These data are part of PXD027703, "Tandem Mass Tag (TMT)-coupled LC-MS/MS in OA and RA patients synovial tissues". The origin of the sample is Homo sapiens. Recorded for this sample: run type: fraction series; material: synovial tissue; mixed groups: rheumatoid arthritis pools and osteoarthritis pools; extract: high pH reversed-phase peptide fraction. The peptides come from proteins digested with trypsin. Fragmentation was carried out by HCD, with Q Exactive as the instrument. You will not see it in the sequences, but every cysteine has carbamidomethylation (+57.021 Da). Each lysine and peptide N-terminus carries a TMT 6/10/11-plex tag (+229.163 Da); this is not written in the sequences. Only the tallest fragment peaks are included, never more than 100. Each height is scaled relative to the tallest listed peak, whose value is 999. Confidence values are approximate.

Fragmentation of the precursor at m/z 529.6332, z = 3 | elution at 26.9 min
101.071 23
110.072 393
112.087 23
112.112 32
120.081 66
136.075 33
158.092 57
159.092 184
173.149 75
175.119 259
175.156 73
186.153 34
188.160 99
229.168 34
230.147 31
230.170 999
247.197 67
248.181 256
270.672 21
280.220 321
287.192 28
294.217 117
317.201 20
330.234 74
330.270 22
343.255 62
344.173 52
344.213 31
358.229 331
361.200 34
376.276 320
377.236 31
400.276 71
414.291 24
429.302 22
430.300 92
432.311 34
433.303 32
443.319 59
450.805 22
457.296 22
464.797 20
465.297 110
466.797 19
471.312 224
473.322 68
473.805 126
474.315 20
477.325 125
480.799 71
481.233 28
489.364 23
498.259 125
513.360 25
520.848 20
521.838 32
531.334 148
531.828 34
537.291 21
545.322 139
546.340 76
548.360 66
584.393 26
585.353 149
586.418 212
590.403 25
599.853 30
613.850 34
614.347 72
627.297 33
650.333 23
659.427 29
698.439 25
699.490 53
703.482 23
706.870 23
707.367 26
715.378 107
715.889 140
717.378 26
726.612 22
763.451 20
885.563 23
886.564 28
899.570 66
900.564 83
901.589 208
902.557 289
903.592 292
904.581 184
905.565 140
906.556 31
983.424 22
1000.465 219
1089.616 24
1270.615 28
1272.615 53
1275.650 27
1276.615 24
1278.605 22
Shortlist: {"KPFEEHWR": 0.99}
Formula: C69[13C]8H113N17[15N]2O17 | Calculated mass: 1585.8771 Da | Matched intensity: 32% | Cleavages seen: 5 of 7 | Protein: Succinate dehydrogenase [ubiquinone] flavoprotein subunit, mitochondrial (SDHA, P31040) | Neutral mass: 1585.878 Da
Labelled peaks:
175.119 → y1
361.200 → y2
498.259 → y3
627.297 → y4
1000.465 → y7
294.217 → b1 2+
480.799 → b4 2+
545.322 → b5 2+
613.850 → b6 2+
158.092 → y1-NH3
344.173 → y2-NH3
481.233 → y3-NH3
983.424 → y7-NH3
110.072 → imm H
112.087 → imm R-NH3
120.081 → imm F
159.092 → imm W
230.170 → intact tag